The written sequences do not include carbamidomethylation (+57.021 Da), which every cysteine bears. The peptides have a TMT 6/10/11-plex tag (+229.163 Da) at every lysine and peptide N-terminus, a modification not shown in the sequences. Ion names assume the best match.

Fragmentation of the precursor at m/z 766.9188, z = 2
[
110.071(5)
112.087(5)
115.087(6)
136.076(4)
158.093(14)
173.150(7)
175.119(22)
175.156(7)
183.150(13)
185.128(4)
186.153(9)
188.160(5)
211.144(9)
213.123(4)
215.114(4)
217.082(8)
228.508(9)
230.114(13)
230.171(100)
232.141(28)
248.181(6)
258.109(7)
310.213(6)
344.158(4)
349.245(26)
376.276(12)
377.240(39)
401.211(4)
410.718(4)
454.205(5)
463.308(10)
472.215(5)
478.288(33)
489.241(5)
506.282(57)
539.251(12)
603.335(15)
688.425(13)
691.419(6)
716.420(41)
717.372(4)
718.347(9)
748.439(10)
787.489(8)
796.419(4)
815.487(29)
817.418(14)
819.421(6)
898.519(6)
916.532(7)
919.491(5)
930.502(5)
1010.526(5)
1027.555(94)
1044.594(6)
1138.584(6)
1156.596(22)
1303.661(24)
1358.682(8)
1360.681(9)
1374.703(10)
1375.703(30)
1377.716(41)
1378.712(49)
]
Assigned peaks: y1 = 175.119, y2 = 232.141, y4 = 489.241, y6 = 718.347, y7 = 817.418, y8 = 930.502, y9 = 1027.555, y10 = 1156.596, b1 = 377.240, b2 = 506.282, b3 = 603.335, b4 = 716.420, b5 = 815.487, b6 = 916.532, b7 = 1044.594, y1-NH3 = 158.093, y2-NH3 = 215.114, y3-NH3 = 344.158, y4-NH3 = 472.215, y9-NH3 = 1010.526, y10-H2O = 1138.584, b6-H2O = 898.519, a1 = 349.245, a2 = 478.288, a4 = 688.425, a5 = 787.489, int. PI-CO = 183.150, int. PI = 211.144, int. TQ = 230.114, int. QE = 258.109, int. PIV = 310.213, imm R-NH3 = 112.087, tag ion = 230.171
ID: FEPIVTQQEGR (near certain, 99%)
Mods: only the fixed ones | Formula: C65[13C]4H110N17[15N]O21 | Theoretical neutral mass: 1531.8197 Da | Explained intensity: 67% | Cleavages seen: 9 of 10 | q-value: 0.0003 | Protein: Pheromone receptor transcription factor (MCM1, P11746) | Position in protein: 77-87 | Neutral mass: 1531.823 Da | Order not fixed by the main ion series: Q8-E9

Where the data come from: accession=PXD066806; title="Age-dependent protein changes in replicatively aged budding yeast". Organism: Saccharomyces cerevisiae. Sample details: strain: BY4743 (diploid); material: isolated nuclei. The peptides come from proteins digested with trypsin. Acquisition was done on Q Exactive.